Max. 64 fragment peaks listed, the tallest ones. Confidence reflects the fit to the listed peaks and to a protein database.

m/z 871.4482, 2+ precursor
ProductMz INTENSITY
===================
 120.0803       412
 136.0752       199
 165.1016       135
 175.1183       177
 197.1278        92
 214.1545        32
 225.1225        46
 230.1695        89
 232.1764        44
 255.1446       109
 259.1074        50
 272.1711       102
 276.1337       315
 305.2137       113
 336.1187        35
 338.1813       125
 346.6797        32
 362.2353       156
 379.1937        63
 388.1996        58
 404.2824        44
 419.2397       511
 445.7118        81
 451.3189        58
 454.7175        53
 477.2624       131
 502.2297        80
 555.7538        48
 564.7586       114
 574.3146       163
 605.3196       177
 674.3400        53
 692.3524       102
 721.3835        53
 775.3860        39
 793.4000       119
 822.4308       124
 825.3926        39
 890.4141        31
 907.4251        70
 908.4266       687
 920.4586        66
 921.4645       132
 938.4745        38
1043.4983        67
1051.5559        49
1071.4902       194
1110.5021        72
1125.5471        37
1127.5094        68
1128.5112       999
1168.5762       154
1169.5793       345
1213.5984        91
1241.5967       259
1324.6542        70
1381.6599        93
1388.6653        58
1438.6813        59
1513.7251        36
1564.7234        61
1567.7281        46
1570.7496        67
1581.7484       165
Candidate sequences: {"[+304.2071]-GPDFTPAFADFPR": "firm, 99%"}
Formula: C76[13C]7H117N17[15N]2O22
Cleavages seen: 7 of 12
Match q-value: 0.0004
Residues the ladder does not order: P2-D3, P6-D10
Matched peaks:
- 120.0803: Imm-F
- 175.1183: y1
- 255.1446: y2-NH3
- 272.1711: y2
- 305.2137: intact tag
- 362.2353: b1
- 419.2397: y3
- 502.2297: internal-PAFAD
- 574.3146: b3
- 721.3835: b4
- 822.4308: b5
- 920.4586: y8
- 1168.5762: y10

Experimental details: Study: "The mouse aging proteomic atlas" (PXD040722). The origin of the sample is Mus musculus. Conditions of this sample: strain: C57BL/6J; genotype: wild type; mixed in run: ages 6, 15, 24 and 30 months. Digestion enzyme: trypsin. Mass spectrometer: Orbitrap Fusion Lumos.